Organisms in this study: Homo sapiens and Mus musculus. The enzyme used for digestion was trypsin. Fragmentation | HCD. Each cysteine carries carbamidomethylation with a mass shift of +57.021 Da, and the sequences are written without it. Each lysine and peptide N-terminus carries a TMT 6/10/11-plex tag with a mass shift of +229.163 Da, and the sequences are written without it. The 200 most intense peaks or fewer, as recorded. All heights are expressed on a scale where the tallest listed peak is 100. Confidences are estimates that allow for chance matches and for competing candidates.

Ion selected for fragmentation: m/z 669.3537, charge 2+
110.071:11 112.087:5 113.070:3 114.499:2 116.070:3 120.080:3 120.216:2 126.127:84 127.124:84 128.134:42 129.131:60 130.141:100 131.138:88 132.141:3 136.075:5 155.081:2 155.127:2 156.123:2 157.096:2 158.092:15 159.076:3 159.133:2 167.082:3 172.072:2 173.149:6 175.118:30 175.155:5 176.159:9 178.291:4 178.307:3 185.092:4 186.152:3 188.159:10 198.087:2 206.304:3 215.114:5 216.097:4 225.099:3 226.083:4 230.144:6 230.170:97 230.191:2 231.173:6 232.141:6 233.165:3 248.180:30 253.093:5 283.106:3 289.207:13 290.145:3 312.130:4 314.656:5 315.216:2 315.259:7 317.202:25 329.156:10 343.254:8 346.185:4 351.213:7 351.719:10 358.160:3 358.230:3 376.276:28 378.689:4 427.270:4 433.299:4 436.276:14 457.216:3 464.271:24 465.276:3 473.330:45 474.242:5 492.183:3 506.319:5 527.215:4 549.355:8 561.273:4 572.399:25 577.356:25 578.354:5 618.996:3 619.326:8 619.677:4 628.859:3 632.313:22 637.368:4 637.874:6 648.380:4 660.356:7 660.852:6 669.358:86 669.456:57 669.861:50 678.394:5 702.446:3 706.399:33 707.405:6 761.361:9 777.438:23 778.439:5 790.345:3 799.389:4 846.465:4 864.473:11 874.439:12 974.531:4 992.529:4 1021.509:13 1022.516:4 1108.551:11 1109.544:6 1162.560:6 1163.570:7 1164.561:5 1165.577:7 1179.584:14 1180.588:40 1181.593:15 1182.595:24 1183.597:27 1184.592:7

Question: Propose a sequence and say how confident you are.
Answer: {"SFLEASQNGR": "99%"}

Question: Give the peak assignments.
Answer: immonium R-NH3 (112.087), immonium F (120.080), reporter ion (126.127), reporter ion (127.124), reporter ion (128.134), reporter ion (129.131), reporter ion (130.141), reporter ion (131.138), reporter ion isotope (132.141), y1-NH3 (158.092), y1 (175.118), y2-NH3 (215.114), tag ion (230.170), tag ion isotope (231.173), y2 (232.141), a1 (289.207), b1 (317.202), y3-NH3 (329.156), y3 (346.185), a2 (436.276), y4-NH3 (457.216), b2 (464.271), b2 isotope (465.276), y4 (474.242), a3 (549.355), y5 (561.273), b3 (577.356), y6 (632.313), precursor-H2O 2+ (660.356), precursor-H2O 2+ isotope (660.852), precursor 2+ (669.358), precursor 2+ isotope (669.861), b4 (706.399), b4 isotope (707.405), y7 (761.361), b5 (777.438), b5 isotope (778.439), b6-H2O (846.465), b6 (864.473), y8 (874.439), b7 (992.529), y9 (1021.509), y9 isotope (1022.516)

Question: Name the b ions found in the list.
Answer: b1, b2, b3, b4, b5, b6 and b7.

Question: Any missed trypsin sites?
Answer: Missed sites: 0.

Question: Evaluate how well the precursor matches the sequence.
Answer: Since the calculated m/z is 669.3542, the error works out to -0.7 ppm.

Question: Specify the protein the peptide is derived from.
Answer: Squalene monooxygenase (Sqle, P52019, Mus musculus), residues 373 to 382.